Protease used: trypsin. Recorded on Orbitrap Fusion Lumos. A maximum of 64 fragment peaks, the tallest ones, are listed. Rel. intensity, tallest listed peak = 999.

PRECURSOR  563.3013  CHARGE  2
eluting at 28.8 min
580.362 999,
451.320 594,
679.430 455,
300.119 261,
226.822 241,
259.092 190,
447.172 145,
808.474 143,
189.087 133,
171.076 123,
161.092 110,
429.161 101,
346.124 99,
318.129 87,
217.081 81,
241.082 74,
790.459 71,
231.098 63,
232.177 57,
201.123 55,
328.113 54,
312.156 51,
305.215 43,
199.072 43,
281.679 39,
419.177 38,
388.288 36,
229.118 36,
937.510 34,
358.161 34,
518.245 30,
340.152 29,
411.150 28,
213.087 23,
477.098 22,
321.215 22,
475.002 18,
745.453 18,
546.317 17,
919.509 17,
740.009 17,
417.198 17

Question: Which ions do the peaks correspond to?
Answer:
y1 451.320
y2 580.362
y3 679.430
y4 808.474
y5 937.510
b2 189.087
b3 318.129
b4 447.172
y4-H2O 790.459
y5-H2O 919.509
b2-H2O 171.076
b3-H2O 300.119
b4-H2O 429.161
a2 161.092
a4 419.177
int SE-H2O 199.072
int EV-CO 201.123
int SE 217.081
int EV 229.118
int EE-CO 231.098
int EE-H2O 241.082
int EE 259.092
int SEE-H2O 328.113
int EEV-H2O 340.152
int SEE 346.124
int EEV 358.161
cleaved tag 305.215

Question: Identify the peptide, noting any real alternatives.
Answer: TSEEVEK[+304.2071]
Probability correct: 99%
Also possible: none found

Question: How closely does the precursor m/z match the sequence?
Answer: We calculate m/z 563.3016, so the error is -0.5 ppm.